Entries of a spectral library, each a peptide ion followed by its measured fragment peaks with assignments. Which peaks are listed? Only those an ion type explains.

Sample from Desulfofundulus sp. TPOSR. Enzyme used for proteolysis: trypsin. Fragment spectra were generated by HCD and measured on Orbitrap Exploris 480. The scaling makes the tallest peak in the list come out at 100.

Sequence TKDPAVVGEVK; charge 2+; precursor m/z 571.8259
129.103 80 y1-18
130.087 3 y1-17
147.114 8 y1
169.098 3 int PA
212.140 9 b2-18
213.125 3 b2-17
230.151 32 b2
244.132 3 int KD
246.183 9 y2
268.168 4 int PAV
284.126 4 int DPA
286.141 3 int VGE
327.168 7 b3-18
345.179 38 b3
367.236 3 int PAVV
383.195 5 int DPAV
385.211 2 int VVGE
399.742 7 y8^2
432.246 12 y4
521.302 6 y10^2
531.316 16 y5
553.300 10 int PAVVGE
563.310 12 p-17^2
630.389 6 y6
711.405 3 b7
798.477 100 y8
895.489 3 y9-18
897.471 6 b9
913.504 68 y9
Confidence: 0.99

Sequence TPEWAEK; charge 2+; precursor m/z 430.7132
129.103 66 y1-18
130.087 16 y1-17
147.113 31 y1
159.093 13 W immonium
171.114 65 a2
199.109 27 b2
380.189 100 y6^2
533.273 31 y4
662.319 47 y5
759.369 37 y6
Confidence: 0.95

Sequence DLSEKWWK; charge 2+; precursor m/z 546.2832
102.056 2 E immonium
129.103 22 y1-18
130.087 10 y1-17
147.113 18 y1
159.092 4 W immonium
189.088 2 int SE-28
201.124 100 a2
217.083 3 int SE
229.119 19 b2
240.137 2 int EK-18
258.146 1 int EK
298.140 3 b3-18
315.182 2 y2-18
316.152 4 b3
333.194 11 y2
345.178 6 int SEK
373.168 3 int WW
388.711 1 y5^2
423.221 2 y6-18^2
427.185 3 b4-18
432.226 26 y6^2
444.226 2 int EKW
445.198 1 b4
479.764 2 y7-18^2
488.769 14 y7^2
519.274 14 y3
531.260 11 int SEKW
537.277 7 p-18^2
573.288 2 b5
629.355 2 y4-18
647.369 13 y4
731.372 2 a6
741.356 3 b6-18
758.403 2 y5-18
759.376 8 b6
776.414 13 y5
845.440 4 y6-18
863.446 67 y6
917.460 1 a7
945.453 5 b7
Confidence: 0.99

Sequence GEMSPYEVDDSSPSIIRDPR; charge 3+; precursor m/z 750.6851
104.053 12 M immonium
136.076 3 Y immonium
159.077 7 a2
175.120 5 y1
187.072 12 b2
219.081 7 int MS
233.129 4 int PY-28
261.125 2 int PY
272.136 2 int RD
272.173 100 y2
318.112 5 b3
390.169 4 int PYE
405.145 5 b4
564.313 2 y10^2
621.832 2 y11^2
679.338 2 y12^2
682.395 3 int PSIIRD
728.878 3 y13^2
729.382 3 y13^2 M+1
793.398 5 y14^2
874.929 4 y15^2
923.456 18 y16^2
966.971 6 y17^2
1032.494 3 y18^2
Confidence: 0.99